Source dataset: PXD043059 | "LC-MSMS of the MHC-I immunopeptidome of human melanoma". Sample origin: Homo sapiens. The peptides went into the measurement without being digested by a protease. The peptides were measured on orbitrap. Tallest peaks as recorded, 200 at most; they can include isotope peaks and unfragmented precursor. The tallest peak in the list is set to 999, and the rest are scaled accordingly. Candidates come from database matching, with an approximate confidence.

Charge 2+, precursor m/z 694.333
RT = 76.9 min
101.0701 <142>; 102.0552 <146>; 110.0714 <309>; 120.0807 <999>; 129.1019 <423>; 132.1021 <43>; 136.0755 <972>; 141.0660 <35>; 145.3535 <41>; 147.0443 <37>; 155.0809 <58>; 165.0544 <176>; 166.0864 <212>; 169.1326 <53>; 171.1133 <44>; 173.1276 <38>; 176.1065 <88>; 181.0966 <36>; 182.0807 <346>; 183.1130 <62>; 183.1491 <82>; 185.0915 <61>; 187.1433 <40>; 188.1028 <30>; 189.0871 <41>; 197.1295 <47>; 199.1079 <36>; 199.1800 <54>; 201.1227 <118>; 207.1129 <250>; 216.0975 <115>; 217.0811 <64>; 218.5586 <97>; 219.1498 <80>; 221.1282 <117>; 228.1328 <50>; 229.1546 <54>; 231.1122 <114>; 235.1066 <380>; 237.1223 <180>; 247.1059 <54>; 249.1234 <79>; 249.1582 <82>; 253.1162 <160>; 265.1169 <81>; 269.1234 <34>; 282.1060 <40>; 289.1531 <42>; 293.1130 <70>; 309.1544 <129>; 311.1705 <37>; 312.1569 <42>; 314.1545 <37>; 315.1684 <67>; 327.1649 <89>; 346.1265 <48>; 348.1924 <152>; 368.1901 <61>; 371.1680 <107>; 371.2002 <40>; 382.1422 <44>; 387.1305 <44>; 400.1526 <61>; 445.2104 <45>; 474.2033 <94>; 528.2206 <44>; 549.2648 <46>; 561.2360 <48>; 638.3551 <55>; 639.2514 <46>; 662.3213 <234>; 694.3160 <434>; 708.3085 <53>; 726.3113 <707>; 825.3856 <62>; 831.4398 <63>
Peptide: AYISQVPTQM[+15.9949]SF
Reliability: very strong
Mods: oxidation on M10
Molecular formula: C62H94N14O20S
Theoretical neutral mass: 1386.6490 Da
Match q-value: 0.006
From protein: Short transient receptor potential channel 4-associated protein (TRPC4AP, Q8TEL6)
Precursor neutral mass: 1386.651 Da
Annotated peaks: 120.0807: immonium F, 136.0755: immonium Y, 726.3113: y6, 235.1066: b2, 207.1129: a2, 166.0864: y1, 253.1162: y2, 348.1924: b3, 101.0701: immonium Q, 309.1544: int. PTQ-H2O, 201.1227: int. IS, 216.0975: int. SQ, 474.2033: int. PTQM[+15.9949], 327.1649: int. PTQ, 315.1684: int. SQV, 183.1130: int. IS-H2O, 825.3856: y7, 400.1526: y3, 169.1326: int. VP-CO, 708.3085: y6-H2O, 228.1328: int. QV, 561.2360: int. PTQM[+15.9949]S, 197.1295: int. VP, 171.1133: int. PT-CO, 528.2206: y4, 382.1422: y3-H2O, 173.1276: int. IS-CO, 181.0966: int. PT-H2O, 199.1079: int. PT, 188.1028: int. SQ-CO